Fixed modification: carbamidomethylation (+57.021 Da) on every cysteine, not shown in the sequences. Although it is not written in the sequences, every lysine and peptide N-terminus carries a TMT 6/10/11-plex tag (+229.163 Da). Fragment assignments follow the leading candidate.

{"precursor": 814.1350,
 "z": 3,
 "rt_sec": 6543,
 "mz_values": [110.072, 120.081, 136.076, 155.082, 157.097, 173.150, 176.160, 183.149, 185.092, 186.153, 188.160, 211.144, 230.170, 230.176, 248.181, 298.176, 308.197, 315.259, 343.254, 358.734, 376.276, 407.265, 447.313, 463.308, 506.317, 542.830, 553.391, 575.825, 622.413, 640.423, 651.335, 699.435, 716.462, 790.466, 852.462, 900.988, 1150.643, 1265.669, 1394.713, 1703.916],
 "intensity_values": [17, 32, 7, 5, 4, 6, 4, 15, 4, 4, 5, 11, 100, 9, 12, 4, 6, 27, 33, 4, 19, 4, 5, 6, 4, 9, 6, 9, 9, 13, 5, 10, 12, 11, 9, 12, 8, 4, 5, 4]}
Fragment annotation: 120.08 [imm. F], 157.10 [internal SP-CO], 183.15 [internal PL-CO], 185.09 [internal SP], 211.14 [internal PL], 230.17 [intact tag], 298.18 [internal PLS], 308.20 [internal PPL], 315.26 [a1], 343.25 [b1], 358.73 [y4^2], 376.28 [y1], 407.27 [internal PPLV], 553.39 [b3], 575.83 [y8^2], 622.41 [b4-H2O], 640.42 [b4], 651.34 [internal PPLVED], 699.44 [y4-NH3], 716.46 [y4], 852.46 [y13^2], 900.99 [y14^2], 1150.64 [y8], 1265.67 [y9], 1394.71 [y10], 1703.92 [y13]
Possible peptides:
#1 LPLSPPLVEDSAFEPSRK - confident, 98%
Error: +2.2 ppm
Share of listed intensity explained: 78%
Backbone bonds with an ion: 9 of 17
From protein: Molybdopterin synthase catalytic subunit (MOCS2, O96007)
Species: Homo sapiens
Observed mass: 2439.383 Da
Order taken from the database: P2-L3, P6-V8, S11-E14, P15-R17

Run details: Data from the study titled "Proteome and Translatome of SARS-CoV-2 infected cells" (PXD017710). Material from Homo sapiens was analysed. Sample details: run type: fraction series; material: cells; fraction: 6. The proteins had been digested by trypsin. Fragmentation: HCD; instrument: Q Exactive HF.